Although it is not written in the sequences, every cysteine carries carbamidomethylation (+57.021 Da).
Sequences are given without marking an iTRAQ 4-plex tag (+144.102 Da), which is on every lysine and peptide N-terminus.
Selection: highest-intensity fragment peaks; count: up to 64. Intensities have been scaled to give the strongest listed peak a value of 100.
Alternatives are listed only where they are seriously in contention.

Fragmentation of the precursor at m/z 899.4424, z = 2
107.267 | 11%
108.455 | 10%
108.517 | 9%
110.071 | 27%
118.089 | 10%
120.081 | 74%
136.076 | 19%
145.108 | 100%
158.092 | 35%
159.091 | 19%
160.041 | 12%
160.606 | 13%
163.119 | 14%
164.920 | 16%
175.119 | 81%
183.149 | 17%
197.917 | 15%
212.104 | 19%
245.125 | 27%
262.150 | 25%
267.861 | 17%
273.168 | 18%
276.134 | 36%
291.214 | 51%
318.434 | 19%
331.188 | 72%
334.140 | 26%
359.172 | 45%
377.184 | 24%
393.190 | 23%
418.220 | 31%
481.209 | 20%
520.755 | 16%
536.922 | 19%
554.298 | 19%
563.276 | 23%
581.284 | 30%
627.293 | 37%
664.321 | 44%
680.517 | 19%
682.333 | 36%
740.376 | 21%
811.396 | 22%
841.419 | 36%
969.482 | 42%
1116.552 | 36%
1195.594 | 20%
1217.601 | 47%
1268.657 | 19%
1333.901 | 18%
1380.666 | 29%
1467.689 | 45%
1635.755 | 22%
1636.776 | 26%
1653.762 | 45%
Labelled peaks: 120.081 immonium F, 136.076 immonium Y, 145.108 tag ion, 158.092 y1-NH3, 159.091 immonium W, 175.119 y1, 245.125 y2-NH3, 262.150 y2, 276.134 FQ internal, 331.188 b1, 359.172 TFQ-H2O internal, 377.184 TFQ internal, 393.190 y3, 418.220 b2, 563.276 b3-H2O, 581.284 b3, 627.293 y5, 664.321 b4-H2O, 682.333 b4, 740.376 y6, 811.396 b5-H2O, 841.419 y7, 969.482 y8, 1116.552 y9, 1217.601 y10, 1380.666 y11, 1467.689 y12
Proposed peptides:
- WSYTFQTLSFMSR, probability 99%
Monoisotopic mass: 1796.8678 Da; Explained intensity: 66%; Bonds covered: 11 of 12; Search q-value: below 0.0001; Source protein: Deoxyguanosine kinase, mitochondrial (Dguok, Q9QX60); Protein positions: 106-118; Organism: Mus musculus; Observed mass: 1796.870 Da

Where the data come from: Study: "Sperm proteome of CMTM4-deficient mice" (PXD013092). The sample was prepared from Mus musculus. The sample: material: sperm; itraq mix: Cmtm4 knockout and wild type. Digestion enzyme: trypsin. Measurements were performed with Q Exactive as the instrument.